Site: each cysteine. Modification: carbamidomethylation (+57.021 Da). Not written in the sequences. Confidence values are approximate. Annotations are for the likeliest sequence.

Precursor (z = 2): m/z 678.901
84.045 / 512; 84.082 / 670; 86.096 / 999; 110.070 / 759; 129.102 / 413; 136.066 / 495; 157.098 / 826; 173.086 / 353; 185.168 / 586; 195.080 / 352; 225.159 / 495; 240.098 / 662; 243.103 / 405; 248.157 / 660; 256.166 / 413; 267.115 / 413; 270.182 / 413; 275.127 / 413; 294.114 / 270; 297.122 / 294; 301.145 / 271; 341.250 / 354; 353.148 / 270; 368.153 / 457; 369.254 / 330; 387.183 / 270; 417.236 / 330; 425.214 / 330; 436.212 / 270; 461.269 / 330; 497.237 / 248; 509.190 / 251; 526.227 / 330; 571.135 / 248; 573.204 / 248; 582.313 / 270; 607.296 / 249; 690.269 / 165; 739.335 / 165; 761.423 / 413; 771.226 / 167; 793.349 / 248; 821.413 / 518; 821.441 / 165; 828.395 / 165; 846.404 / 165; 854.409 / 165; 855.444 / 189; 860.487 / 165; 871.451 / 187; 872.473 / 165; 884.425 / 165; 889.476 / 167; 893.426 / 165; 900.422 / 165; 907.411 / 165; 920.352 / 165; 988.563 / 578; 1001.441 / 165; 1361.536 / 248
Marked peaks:
imm Q-NH3: 84.045
imm K-NH3: 84.082
imm L/I: 86.096
a2: 129.102
b2: 157.098
y2: 248.157
b3: 270.182
b4: 369.254
y4: 461.269
y7: 761.423
y8-H2O: 871.451
y8-NH3: 872.473
y8: 889.476
y9: 988.563
Assignment: GVLVVQTAQNVTK, probability 0.99
Molecular formula: C59H105N17O19; Calculated monoisotopic mass: 1355.7773 Da; Explained intensity: 33%; Bond coverage: 7 of 12; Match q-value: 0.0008; Protein: Large ribosomal subunit protein uL23 (rplW, P66119); Protein positions: 23-35; Neutral mass: 1355.787 Da; Order taken from the database: G1-V2, T7-Q9, N10-V11, T12-K13

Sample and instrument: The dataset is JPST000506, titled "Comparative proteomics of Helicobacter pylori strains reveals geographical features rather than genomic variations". The sample: organism: Helicobacter pylori. The digest was prepared with trypsin.